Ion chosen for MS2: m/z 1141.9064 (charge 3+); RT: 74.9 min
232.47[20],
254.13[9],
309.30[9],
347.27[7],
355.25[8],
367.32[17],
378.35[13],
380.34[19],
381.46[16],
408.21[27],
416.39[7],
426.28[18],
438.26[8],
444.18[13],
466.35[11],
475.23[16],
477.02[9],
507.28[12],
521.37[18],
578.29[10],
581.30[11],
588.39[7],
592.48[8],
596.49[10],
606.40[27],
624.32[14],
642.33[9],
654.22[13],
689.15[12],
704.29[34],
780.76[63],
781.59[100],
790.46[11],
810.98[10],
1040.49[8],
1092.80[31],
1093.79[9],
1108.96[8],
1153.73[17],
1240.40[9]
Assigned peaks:
- y3, 347.27
- y4, 475.23
- y5, 588.39
- y6, 689.15
- y7, 790.46
- y9, 1040.49
- y10, 1153.73
- y13++, 704.29
- y15++, 780.76
- y22++, 1092.80
- b5, 444.18
- b7, 654.22
- b4-H2O, 355.25
- b5-H2O, 426.28
- a5, 416.39
Possible sequences: {"SLDGAPIGVVDQSPPGEGSVPGPGVISYTTIQDGR at M+1": "60%", "SLDGAPIGVVDQ[+0.9840]SPPGEGSVPGPGVISYTTIQDGR": "25%", "something unlisted": "15%"}
Protein match: Band 4.1-like protein 2 (Epb41l2, O70318)
Residues: 543-577
Precursor neutral mass: 3422.697 Da (M+1 peak)

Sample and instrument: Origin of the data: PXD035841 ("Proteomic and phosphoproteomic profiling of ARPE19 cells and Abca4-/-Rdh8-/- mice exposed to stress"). The study covers Homo sapiens and Mus musculus. Experimental condition: genotype: Abca4-/-Rdh8-/- double knockout; material: retina. The proteins underwent trypsin digestion. Acquisition: HCD on Orbitrap Fusion Lumos. Fragment tolerance: 0.5 m/z.